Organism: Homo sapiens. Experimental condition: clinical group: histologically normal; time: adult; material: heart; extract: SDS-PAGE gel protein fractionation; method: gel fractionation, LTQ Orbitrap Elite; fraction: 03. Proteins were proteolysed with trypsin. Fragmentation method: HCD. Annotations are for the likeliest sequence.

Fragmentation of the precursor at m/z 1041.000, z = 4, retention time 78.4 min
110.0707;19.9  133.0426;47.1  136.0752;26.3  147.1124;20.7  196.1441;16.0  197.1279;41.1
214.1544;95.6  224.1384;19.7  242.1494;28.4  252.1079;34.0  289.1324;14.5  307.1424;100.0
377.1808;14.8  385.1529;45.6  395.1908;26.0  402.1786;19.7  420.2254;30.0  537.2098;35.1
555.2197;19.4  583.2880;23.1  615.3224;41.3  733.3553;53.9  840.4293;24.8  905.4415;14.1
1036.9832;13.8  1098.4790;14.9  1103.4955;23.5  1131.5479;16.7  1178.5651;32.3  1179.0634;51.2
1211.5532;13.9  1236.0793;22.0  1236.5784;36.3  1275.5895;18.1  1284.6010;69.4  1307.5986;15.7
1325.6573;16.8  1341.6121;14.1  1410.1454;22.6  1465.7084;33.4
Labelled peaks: y2 (307.14) | a2 (214.15) | y23^2 (1284.60) | y12^2 (733.36) | y21^2 iso1 (1179.06) | C(cam) immonium (133.04) | b3-NH3 (385.15) | y22^2 iso1 (1236.58) | int(HN) (252.11) | y12 (1465.71) | y21^2 (1178.57) | y3 (420.23) | b2 (242.15) | Y immonium (136.08) | y7 (840.43) | y4 (583.29) | y25^2 (1410.15) | y22^2 (1236.08) | y1 (147.11) | H immonium (110.07) | b3 (402.18) | b2-H2O (224.14) | y23-H2O^2 (1275.59) | b9-H2O (1098.48) | y2-H2O (289.13) | y24^2 (1341.61)
Shortlist:
1. QLC(cam)TSVYYTIIHNPN(deam)GSGTFIVNDPQREDSGLYIC(cam)K	85%
Modifications: carbamidomethylation on C3, deamidation on N15 and carbamidomethylation on C35 | Chemical formula: C182H278N48O60S2 | Calculated monoisotopic mass: 4159.9619 Da | Explained intensity: 75% | Order not fixed by the main ion series: Q1-L2, T4-I11, G16-D24, P25-D29, S30-L32